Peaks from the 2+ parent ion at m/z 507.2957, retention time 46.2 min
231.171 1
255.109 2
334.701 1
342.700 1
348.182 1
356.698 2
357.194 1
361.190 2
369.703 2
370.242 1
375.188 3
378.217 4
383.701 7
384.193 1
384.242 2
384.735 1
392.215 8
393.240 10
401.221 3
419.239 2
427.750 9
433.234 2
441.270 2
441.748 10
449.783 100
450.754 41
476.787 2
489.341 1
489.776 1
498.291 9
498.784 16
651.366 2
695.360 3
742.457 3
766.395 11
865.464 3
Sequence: DRRVGQAVL
ID confidence: confident, 99%
Other contenders: none
Elemental formula: C42H76N16O13; Calculated mass: 1012.5778 Da; Precursor error: -0.9 ppm; Share of listed intensity explained: 66%; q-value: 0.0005; Protein: Tubulin polyglutamylase complex subunit 1 (TPGS1, Q6ZTW0); Taxon: Homo sapiens; Observed mass: 1012.577 Da; Residues the ladder does not order: R3-Q6
Annotated peaks: 231.171 y2; 255.109 b2-NH3; 348.182 b6-NH3++; 356.698 b6++; 383.701 b7-NH3++; 392.215 b7++; 433.234 b8-NH3++; 441.270 y8-NH3++; 441.748 b8++; 449.783 y8++; 498.291 prec-H2O++; 498.784 prec-NH3++; 695.360 b6-NH3; 742.457 y7; 766.395 b7-NH3; 865.464 b8-NH3

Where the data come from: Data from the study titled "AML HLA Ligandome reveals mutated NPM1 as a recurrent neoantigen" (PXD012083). Sampled organism(s): Homo sapiens. Conditions of this sample: material: peripheral blood mononuclear cells; clinical group: acute myeloid leukemia; extract: HLA-bound peptides (immunoprecipitation). The peptides were measured without protease digestion. Precursors were fragmented using CID.